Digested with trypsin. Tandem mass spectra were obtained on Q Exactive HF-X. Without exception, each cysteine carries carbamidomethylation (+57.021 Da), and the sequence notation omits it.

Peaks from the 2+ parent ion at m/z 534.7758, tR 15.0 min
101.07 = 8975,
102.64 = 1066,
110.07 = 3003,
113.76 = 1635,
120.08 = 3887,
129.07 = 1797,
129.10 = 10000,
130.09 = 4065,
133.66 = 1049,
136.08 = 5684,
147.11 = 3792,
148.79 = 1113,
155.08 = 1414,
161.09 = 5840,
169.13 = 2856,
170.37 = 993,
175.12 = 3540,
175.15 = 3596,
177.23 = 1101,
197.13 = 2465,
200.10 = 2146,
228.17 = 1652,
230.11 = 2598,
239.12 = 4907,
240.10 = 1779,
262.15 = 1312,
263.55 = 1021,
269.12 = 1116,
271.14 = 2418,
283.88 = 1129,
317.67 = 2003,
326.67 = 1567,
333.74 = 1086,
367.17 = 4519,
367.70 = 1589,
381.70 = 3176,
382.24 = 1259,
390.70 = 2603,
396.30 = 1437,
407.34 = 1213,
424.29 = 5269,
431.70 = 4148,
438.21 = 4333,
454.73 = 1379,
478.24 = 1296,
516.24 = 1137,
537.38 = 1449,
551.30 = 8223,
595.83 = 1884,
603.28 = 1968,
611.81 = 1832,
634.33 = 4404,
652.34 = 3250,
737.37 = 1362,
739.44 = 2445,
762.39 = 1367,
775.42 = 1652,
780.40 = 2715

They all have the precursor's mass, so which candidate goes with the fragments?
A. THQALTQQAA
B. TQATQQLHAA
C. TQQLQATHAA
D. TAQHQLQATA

Final answer: A, THQALTQQAA. Count of matched b and y ions: 10 for A, 3 for B, 3 for C and 1 for D.

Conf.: confident
Ion assignments: 101.07 imm(Q) | 110.07 imm(H) | 161.09 y2 | 239.12 b2 | 271.14 y3-H2O | 317.67 b6-H2O++ | 326.67 b6++ | 367.17 b3 | 381.70 b7-H2O++ | 390.70 b7++ | 438.21 b4 | 454.73 b8++ | 551.30 b5 | 634.33 b6-H2O | 652.34 b6 | 762.39 b7-H2O | 780.40 b7